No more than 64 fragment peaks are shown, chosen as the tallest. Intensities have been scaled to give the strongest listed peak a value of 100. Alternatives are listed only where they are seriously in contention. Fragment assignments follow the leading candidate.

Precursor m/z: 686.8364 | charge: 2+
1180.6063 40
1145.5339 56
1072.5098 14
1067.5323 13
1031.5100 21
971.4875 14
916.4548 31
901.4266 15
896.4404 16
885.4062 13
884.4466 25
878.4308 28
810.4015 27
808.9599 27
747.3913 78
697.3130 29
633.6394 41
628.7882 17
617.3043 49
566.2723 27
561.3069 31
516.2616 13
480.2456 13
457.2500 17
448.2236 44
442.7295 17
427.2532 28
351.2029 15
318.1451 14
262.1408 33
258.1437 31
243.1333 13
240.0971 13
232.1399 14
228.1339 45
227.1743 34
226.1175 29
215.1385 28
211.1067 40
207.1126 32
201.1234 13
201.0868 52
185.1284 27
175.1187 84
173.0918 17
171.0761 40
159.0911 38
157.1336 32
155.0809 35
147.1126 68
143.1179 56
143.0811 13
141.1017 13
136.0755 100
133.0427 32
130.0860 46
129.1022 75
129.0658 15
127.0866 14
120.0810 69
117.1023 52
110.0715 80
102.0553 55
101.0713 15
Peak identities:
y1	147.1126
y3	351.2029
y4	480.2456
y5	617.3043
y9	1145.5339
b2	228.1339
y1-H2O	129.1022
y1-NH3	130.0860
y10-NH3^2+	628.7882
b2-NH3	211.1067
internal WLHE	566.2723
imm(Q)	101.0713
imm(E)	102.0553
imm(H)	110.0715
imm(F)	120.0810
imm(W)	159.0911
Top candidate: VQNDWLHEGFK (99%)
PTMs: none; Molecular formula: C63H89N17O18; Monoisotopic mass: 1371.6571 Da; Explained intensity: 33%; Protein match: Guanylate-binding protein 6 (GBP6, Q6ZN66); Position in protein: 555-565; Measured neutral mass: 1371.658 Da; Residues the ladder does not order: V1-Q2, N3-L6, G9-F10

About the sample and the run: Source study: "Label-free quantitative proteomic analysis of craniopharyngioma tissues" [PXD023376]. Taxonomy: Homo sapiens. Sample conditions: material: tumor tissue; clinical group: adamantinomatous craniopharyngioma. Enzyme: trypsin. Data were collected with HCD fragmentation on Q Exactive Plus.